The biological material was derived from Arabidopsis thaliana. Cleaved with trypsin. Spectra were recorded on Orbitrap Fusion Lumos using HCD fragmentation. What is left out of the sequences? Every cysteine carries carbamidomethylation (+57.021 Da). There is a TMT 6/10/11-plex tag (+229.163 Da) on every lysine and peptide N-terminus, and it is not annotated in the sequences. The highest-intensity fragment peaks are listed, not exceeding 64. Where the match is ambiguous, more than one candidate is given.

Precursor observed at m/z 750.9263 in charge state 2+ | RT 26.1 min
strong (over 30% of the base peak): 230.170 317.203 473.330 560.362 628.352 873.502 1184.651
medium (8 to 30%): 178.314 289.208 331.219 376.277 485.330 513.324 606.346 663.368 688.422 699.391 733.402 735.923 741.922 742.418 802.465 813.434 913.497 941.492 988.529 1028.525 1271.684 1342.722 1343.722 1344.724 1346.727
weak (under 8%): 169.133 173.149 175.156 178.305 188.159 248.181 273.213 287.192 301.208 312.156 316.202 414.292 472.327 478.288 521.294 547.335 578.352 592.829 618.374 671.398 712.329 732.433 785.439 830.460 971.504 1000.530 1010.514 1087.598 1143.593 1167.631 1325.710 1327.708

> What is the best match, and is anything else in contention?
SPVN(deam)ANQSPK (confidence 99%)

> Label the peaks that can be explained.
376.277,y_1
473.330,y_2
560.362,y_3
688.422,y_4
802.465,y_5
873.502,y_6
988.529,y_7
1087.598,y_8
1184.651,y_9
592.829,y_9++
317.203,b_1
513.324,b_3
628.352,b_4
699.391,b_5
813.434,b_6
941.492,b_7
1028.525,b_8
671.398,y_4-NH3
785.439,y_5-NH3
971.504,y_7-NH3
1167.631,y_9-NH3
1010.514,b_8-H2O
289.208,a_1
485.330,a_3
913.497,a_7
1000.530,a_8
741.922,prec-H2O++
742.418,prec-NH3++
312.156,internal PVN(deam)
230.170,cleaved tag

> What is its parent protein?
Histone deacetylase HDT2 (HDT2, Q56WH4), residues 259 to 268 (shared; other genes: 3).